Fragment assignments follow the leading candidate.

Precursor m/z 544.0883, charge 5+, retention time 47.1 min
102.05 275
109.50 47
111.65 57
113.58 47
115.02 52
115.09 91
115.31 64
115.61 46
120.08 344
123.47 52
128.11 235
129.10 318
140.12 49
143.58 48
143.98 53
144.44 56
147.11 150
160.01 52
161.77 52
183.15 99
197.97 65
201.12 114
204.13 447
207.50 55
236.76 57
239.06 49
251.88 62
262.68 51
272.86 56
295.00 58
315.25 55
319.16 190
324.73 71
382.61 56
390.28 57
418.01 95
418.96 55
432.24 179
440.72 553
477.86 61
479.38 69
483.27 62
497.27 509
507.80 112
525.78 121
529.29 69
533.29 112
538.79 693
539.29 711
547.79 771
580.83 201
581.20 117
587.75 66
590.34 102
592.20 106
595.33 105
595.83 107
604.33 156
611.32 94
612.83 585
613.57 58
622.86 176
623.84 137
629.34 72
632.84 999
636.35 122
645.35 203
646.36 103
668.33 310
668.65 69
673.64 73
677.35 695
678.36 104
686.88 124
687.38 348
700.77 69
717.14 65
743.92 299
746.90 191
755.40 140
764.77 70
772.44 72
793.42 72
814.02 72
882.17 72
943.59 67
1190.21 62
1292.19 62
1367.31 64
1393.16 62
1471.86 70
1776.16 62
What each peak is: immonium E 102.05 | immonium F 120.08 | y1-18 129.10 | y1 147.11 | y2 204.13 | y3 319.16 | b7(2+) 440.72 | b8(2+) 497.27 | b4 529.29 | y5 533.29 | b9-18(2+) 538.79 | y10(2+) 539.29 | b9(2+) 547.79 | y11-64(2+) 580.83 | b10-18(2+) 595.33 | b10-18(2+) 13C 595.83 | b10(2+) 604.33 | b5-17 611.32 | y11(2+) 612.83 | b11-18(2+) 623.84 | b11(2+) 632.84 | y12-64(2+) 645.35 | y12(2+) 677.35 | b13(2+) 746.90 | y14(2+) 755.40 | y7 793.42
Best hit: RFQPVHDLTIGVEFGARM[+15.9949]ITIDGK 99%
PTMs: oxidation on M18
Protein: Ras-related protein Rab-2A (RAB2A, P61019)
Location: 30-53
Neutral mass: 2715.405 Da
Stretches of unproven order: R1-P4, V5-D7, G15-R17, M18-I19, T20-I21

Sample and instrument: This one is from Homo sapiens. Digestion enzyme: trypsin. Fragmentation technique: HCD.